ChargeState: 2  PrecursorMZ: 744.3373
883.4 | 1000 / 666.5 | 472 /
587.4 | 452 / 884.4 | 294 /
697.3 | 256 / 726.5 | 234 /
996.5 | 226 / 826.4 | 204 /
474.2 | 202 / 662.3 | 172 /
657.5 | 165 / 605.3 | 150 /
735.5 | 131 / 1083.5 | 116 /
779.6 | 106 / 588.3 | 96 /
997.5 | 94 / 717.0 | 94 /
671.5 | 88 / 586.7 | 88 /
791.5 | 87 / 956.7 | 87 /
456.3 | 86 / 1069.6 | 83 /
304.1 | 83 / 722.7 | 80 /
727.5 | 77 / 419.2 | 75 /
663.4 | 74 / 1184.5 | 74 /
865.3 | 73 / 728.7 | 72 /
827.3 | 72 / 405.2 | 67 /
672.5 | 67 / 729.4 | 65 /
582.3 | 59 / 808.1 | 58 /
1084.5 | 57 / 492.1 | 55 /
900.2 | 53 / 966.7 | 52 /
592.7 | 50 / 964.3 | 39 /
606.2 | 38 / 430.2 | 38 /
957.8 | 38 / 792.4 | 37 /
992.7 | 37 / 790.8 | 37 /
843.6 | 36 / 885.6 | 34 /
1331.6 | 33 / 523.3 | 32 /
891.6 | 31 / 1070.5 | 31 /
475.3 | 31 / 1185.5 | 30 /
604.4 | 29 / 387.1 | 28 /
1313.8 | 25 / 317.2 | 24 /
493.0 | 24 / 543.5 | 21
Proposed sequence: (+43.01)-IFTSIGEDYDER 90%
Modified residues: carbamylation on the N-terminus; Formula: C64H94N16O25; Backbone bonds with an ion: 9 of 11; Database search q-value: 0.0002; Protein match: Prohibitin 1 (PHB1, P35232); Precursor neutral mass: 1486.660 Da; Residues the ladder does not order: D10-R12
Peak labels: 883.4 y7 | 666.5 y11^2 | 587.4 b5-H2O | 884.4 y7 M+1 | 697.3 y5 | 996.5 y8 | 826.4 y6 | 474.2 b4-H2O | 662.3 b6 | 605.3 b5 | 735.5 precursor-H2O^2 | 1083.5 y9 | 588.3 b5-H2O M+1 | 997.5 y8 M+1 | 791.5 b7 | 1069.6 b9 | 304.1 y2 or b2 | 419.2 y3 | 663.4 b6 M+1 | 865.3 y7-H2O | 827.3 y6 M+1 | 405.2 b3 | 582.3 y4 | 1084.5 y9 M+1 | 592.7 y10^2 | 606.2 b5 M+1 | 792.4 b7 M+1 | 1331.6 y11 | 1070.5 b9 M+1 | 475.3 b4-H2O M+1 | 387.1 b3-H2O

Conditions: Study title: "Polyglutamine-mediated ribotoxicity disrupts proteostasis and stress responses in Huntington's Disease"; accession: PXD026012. Species in the dataset: Homo sapiens and Mus musculus. Polysome or detergent-resistant aggregate proteins precipitated with methanol-chloroform, reduced, alkylated and trypsin digested in urea. Peptides were separated by nanoLC on a C18 EASY-Spray column and analysed by data-dependent MS/MS on a Q Exactive Plus or Orbitrap Elite. Conditions of this sample: method: CID, ion trap MS/MS peak list (MaxQuant). The proteins underwent trypsin digestion. The fragment scans are low resolution (about ±0.5 m/z).